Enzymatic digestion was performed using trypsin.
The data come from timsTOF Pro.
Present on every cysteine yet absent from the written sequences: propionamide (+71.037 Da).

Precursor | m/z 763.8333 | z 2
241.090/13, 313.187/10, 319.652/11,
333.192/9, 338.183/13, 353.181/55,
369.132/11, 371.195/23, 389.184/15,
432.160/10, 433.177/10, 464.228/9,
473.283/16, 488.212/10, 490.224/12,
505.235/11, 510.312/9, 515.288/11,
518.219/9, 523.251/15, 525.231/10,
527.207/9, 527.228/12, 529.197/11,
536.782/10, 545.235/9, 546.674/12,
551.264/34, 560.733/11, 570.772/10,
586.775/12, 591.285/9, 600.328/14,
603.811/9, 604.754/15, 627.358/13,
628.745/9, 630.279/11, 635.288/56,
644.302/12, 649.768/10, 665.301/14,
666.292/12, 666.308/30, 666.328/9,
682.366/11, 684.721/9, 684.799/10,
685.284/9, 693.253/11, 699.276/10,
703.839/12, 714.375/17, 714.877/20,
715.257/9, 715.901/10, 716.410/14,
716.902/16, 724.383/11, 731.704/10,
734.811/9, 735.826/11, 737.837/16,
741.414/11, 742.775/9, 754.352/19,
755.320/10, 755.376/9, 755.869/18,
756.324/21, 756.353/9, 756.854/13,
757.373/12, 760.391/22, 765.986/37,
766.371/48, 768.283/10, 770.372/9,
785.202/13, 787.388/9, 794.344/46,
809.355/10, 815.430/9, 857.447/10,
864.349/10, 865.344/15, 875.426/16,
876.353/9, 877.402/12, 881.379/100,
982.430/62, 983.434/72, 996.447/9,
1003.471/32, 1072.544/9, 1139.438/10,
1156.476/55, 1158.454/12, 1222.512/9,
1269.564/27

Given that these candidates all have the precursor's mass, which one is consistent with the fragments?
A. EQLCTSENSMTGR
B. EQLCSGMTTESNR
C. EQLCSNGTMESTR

A; EQLCTSENSMTGR.

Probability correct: 99%
Ions assigned: y3+ 333.192, y4+ 464.228, y5+ 551.264, y6+ 665.301, y7+ 794.344, y8+ 881.379, y9+ 982.430, y10+ 1156.476, y11+ 1269.564, y11++ 635.288, b3+ 371.195, b4+ 545.235, y8-NH3+ 864.349, y10-NH3+ 1139.438, b3-H2O+ 353.181, b4-H2O+ 527.228, precursor-NH3++ 755.320, internal-LCT 389.184, y9+ iso1 983.434